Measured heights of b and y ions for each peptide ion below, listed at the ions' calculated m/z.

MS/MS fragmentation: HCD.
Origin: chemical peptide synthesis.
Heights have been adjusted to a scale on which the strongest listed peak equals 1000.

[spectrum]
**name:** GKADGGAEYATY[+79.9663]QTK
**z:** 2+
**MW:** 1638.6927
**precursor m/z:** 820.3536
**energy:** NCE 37
mz  INTENSITY  assignment
147.113  220  y1
186.124  1000  b2
248.160  410  y2
257.161  470  b3
372.188  420  b4
376.219  260  y3
429.209  40  b5
486.231  100  b6
557.268  150  b7
619.249  700  y4
686.310  170  b8
720.296  810  y5
747.301  60  b14++
791.333  680  y6
791.843  30  y14++
849.374  140  b9
920.411  140  b10
954.397  520  y7
1021.458  90  b11
1083.439  140  y8
1154.477  110  y9
1211.498  120  y10
1264.488  30  b12
1268.520  260  y11
1383.546  180  y12
1392.547  20  b13
1454.583  130  y13

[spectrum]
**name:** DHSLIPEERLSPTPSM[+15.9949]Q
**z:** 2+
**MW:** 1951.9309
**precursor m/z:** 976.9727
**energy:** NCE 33
mz  INTENSITY  assignment
147.076  90  y1
253.093  1000  b2
294.112  80  y2
340.125  790  b3
381.144  30  y3
453.209  700  b4
478.197  220  y4
566.293  270  b5
579.244  10  y5
676.297  40  y6
694.330  10  y12++
919.459  10  y16++
1032.514  20  y9
1077.532  20  b9
1161.557  30  y10
1190.616  10  b10
1277.648  40  b11
1387.652  340  y12
1500.736  20  y13

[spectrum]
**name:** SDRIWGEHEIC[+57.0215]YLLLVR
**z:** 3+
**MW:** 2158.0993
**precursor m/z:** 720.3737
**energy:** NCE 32
mz  INTENSITY  assignment
175.119  170  y1
274.187  50  y2
359.167  40  b3
387.271  90  y3
472.251  40  b4
491.230  630  b8++
500.355  170  y4
555.752  1000  b9++
612.294  220  b10++
613.440  200  y5
658.363  160  y10++
692.309  210  b11++
715.352  60  b6
751.395  30  y12++
773.841  120  b12++
776.503  310  y6
830.383  100  b13++
844.395  460  b7
886.925  40  b14++
900.977  20  y14++
936.534  620  y7
943.467  30  b15++
981.454  90  b8
1049.618  380  y8
1110.496  70  b9
1178.660  190  y9
1223.580  20  b10

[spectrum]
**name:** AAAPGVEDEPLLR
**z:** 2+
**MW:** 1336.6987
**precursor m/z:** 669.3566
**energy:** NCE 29
mz  INTENSITY  assignment
143.081  80  b2
175.119  20  y1
214.119  40  b3
467.261  20  b6
498.340  90  y4
562.801  1000  y10++
598.320  140  y11++
627.382  100  y5
742.409  100  y6
871.452  190  y7
970.520  50  y8
1027.542  150  y9
1124.595  160  y10

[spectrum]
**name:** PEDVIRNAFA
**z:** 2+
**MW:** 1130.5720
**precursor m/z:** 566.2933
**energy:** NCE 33
mz  INTENSITY  assignment
227.103  550  b2
237.123  230  y2
342.130  550  b3
355.695  40  b6++
412.717  270  b7++
441.198  180  b4
448.235  710  b8++
521.769  90  b9++
554.282  20  b5
578.305  230  y5
691.389  360  y6
710.383  50  b6
790.457  280  y7
824.426  80  b7
895.463  340  b8
905.484  1000  y8
1034.526  680  y9
1042.532  40  b9

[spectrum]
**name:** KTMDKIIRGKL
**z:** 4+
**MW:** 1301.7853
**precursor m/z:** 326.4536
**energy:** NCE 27
mz  INTENSITY  assignment
132.102  277  y1
237.163  48  y4++
260.197  48  y2
276.532  108  y7+++
293.705  603  y5++
317.218  48  y3
350.247  735  y6++
358.555  108  y9+++
392.237  711  y10+++
414.295  289  y7++
471.808  795  y8++
473.319  446  y4
476.217  96  b4
522.305  265  b9++
537.329  349  y9++
586.404  1000  y5
604.312  48  b5
699.488  458  y6
827.583  48  y7

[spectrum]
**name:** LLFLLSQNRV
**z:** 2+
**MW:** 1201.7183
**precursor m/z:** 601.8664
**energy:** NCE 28
mz  INTENSITY  assignment
227.175  600  b2
274.187  20  y2
358.706  40  y6++
374.244  620  b3
388.230  80  y3
415.248  20  y7++
487.328  220  b4
488.782  110  y8++
516.289  160  y4
543.327  10  b9++
545.324  10  y9++
600.412  40  b5
603.321  960  y5
716.405  1000  y6
829.489  540  y7
976.557  830  y8
1089.641  60  y9

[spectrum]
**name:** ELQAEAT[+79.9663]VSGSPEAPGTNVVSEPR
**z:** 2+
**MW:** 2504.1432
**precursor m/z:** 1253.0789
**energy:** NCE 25
mz  INTENSITY  assignment
272.172  230  y2
371.193  40  b3
401.214  50  y3
442.230  20  b4
488.246  170  y4
571.272  80  b5
587.315  120  y5
642.309  70  b6
686.383  50  y6
800.426  70  y7
922.392  90  b8
1009.424  90  b9
1055.548  1000  y10
1067.986  30  y21++
1126.585  250  y11
1153.477  120  b11
1352.680  810  y13
1379.573  30  b13
1439.713  80  y14
1450.610  130  b14
1496.734  200  y15
1583.766  420  y16

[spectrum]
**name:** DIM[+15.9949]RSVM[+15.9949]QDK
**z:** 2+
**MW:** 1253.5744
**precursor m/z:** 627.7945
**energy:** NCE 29
mz  INTENSITY  assignment
147.113  900  y1
229.118  230  b2
262.140  770  y2
390.198  300  y3
513.739  250  y8++
532.255  180  b4
537.234  310  y4
570.281  1000  y9++
619.287  1000  b5
718.355  660  b6
723.334  190  y6
865.391  490  b7
993.449  290  b8
1026.471  100  y8
1108.476  540  b9

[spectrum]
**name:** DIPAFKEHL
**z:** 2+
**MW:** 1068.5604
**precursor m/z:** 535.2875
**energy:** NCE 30
mz  INTENSITY  assignment
229.118  50  b2
269.161  20  y2
398.203  10  y3
421.232  1000  y7++
477.774  10  y8++
526.298  20  y4
673.367  80  y5
744.404  60  y6
841.457  240  y7

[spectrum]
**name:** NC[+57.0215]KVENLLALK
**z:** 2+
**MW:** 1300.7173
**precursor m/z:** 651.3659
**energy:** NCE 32
mz  INTENSITY  assignment
147.113  470  y1
260.197  430  y2
275.081  660  b2
331.234  450  y3
373.169  20  b6++
403.176  140  b3
429.711  150  b7++
444.318  190  y4
486.253  80  b8++
502.244  260  b4
514.329  370  y9++
521.771  50  b9++
557.402  80  y5
578.313  20  b10++
594.344  520  y10++
631.287  70  b5
671.445  190  y6
745.330  60  b6
800.488  760  y7
858.414  230  b7
899.556  1000  y8
971.498  80  b8
1027.651  640  y9
1042.535  170  b9
1155.619  50  b10